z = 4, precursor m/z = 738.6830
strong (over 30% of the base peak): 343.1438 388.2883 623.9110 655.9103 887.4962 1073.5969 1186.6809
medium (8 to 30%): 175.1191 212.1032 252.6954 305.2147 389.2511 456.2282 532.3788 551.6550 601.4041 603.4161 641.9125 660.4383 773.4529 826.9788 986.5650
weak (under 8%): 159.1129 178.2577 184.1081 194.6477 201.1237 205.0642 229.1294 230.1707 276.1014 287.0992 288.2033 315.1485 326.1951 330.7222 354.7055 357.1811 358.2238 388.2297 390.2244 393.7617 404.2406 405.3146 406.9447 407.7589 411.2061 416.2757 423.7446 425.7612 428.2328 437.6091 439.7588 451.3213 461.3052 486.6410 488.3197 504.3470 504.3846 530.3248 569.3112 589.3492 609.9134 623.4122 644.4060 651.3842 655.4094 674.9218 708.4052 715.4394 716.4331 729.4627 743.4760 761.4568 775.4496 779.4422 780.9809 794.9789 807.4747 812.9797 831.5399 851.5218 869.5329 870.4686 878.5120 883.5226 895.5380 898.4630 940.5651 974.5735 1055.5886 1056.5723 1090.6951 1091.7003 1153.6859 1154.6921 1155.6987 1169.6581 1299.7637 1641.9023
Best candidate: K(tmtpro)VAGM(ox)AK(tmtpro)PNMIISVNGDLVTIR (fairly high); alternatively (tmtpro)-KVAGM(ox)AK(tmtpro)PNMIISVNGDLVTIR (very low)
Elemental formula: C117[13C]14H229N31[15N]4O36S2
Calculated mass: 2950.6957 Da
Bond coverage: 19 of 21
From protein: Fatty acid-binding protein, adipocyte (Fabp4, P04117)
Residues: 32-53
Taxon: Mus musculus
Measured neutral mass: 2950.703 Da
What each peak is, taking the likeliest candidate: 175.12 y1, 288.20 y2, 389.25 y3, 488.32 y4, 601.40 y5, 716.43 y6, 773.45 y7, 887.50 y8, 986.57 y9, 1073.60 y10, 1186.68 y11, 1299.76 y12, 1641.90 y15, 532.38 b2, 603.42 b3, 660.44 b4, 330.72 b4(2+), 807.47 b5, 404.24 b5(2+), 878.51 b6, 439.76 b6(2+), 655.91 b7(2+), 437.61 b7(3+), 761.46 b9(2+), 826.98 b10(2+), 551.66 b10(3+), 883.52 b11(2+), 589.35 b11(3+), 870.47 y8-NH3, 1055.59 y10-H2O, 1056.57 y10-NH3, 1169.66 y11-NH3, 743.48 b5-CH4SO, 974.57 b13-H2O(2+), 405.31 a1, 504.38 a2, 184.11 int PN-CO, 201.12 int IS, 205.06 int GM(ox), 212.10 int PN, 276.10 int AGM(ox), 287.10 int NGD, 343.14 int PNM, 456.23 int PNMI, 504.35 int AK(tmtpro), 569.31 int PNMII, 644.41 int K(tmtpro)PN, 651.38 int M(ox)AK(tmtpro), 708.41 int GM(ox)AK(tmtpro), 715.44 int AK(tmtpro)PN, 775.45 int K(tmtpro)PNM, 305.21 intact tag

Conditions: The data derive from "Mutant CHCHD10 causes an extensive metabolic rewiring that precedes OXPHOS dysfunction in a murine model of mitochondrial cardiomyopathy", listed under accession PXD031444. The material is from Mus musculus. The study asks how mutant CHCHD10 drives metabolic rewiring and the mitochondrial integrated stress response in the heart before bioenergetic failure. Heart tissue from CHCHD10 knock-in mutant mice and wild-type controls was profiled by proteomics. Sample conditions: material: heart. For digestion, trypsin was used. The instrument was Orbitrap Fusion Lumos, and the fragmentation method was HCD.